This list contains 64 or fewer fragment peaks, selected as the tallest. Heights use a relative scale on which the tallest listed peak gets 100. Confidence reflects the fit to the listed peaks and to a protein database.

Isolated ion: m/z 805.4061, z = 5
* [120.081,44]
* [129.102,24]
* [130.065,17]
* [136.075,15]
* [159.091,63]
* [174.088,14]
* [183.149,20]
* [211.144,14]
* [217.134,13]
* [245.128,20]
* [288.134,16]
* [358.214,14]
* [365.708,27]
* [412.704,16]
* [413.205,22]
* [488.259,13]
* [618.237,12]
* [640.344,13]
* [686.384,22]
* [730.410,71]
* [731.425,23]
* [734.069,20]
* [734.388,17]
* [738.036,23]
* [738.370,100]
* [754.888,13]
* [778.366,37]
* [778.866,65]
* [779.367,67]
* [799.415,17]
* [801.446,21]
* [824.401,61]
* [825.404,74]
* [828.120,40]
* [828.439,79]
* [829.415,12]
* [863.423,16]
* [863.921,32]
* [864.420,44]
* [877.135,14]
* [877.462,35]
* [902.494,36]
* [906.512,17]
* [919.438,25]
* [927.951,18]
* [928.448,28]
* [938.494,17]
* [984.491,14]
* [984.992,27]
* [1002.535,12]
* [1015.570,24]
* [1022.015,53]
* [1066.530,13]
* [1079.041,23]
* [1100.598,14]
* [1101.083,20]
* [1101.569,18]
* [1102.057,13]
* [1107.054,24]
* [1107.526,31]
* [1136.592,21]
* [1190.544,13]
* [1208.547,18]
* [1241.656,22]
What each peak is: imm(F) at 120.081, y1-H2O at 129.102, imm(W) at 159.091, internal FPL at 358.214, y7++ at 365.708, b4 at 488.259, internal PKEWV at 640.344, y7 at 730.410, y20+++ at 734.388, y8 at 801.446, y23+++ at 828.120, b8 at 864.420, y24+++ at 877.135, y24+++ 13C at 877.462, y9 at 902.494, y10 at 1015.570, y20++ at 1101.083, y21++ at 1136.592, b12-H2O at 1190.544, b12 at 1208.547, y23++ at 1241.656
ID: KMEVSTSTDGATWFPLAATENMPKEWVITAPEGTKAK (confidence 90%)
Modified residues: none
Molecular formula: C179H280N44O57S2
Precursor error: +3.4 ppm
Protein: Tetratricopeptide TPR_2 repeat protein (Amuc_0025, B2UL83)
Protein positions: 717-753
Organism: Akkermansia muciniphila
Measured neutral mass: 4021.994 Da
Order not shown by the fragments: K1-V4, S5-T8, D9-T12, P15-L16, A18-V27, P31-K37

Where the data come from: Source organism: Akkermansia muciniphila ATCC BAA-835. Recorded for this sample: strain: MucT (ATCC BAA-835); material: cells; medium: basal medium; treatment: vehicle control; time: 21 h. The protein sample was treated with trypsin for digestion. Instrument: Orbitrap Exploris 480; fragmentation: HCD.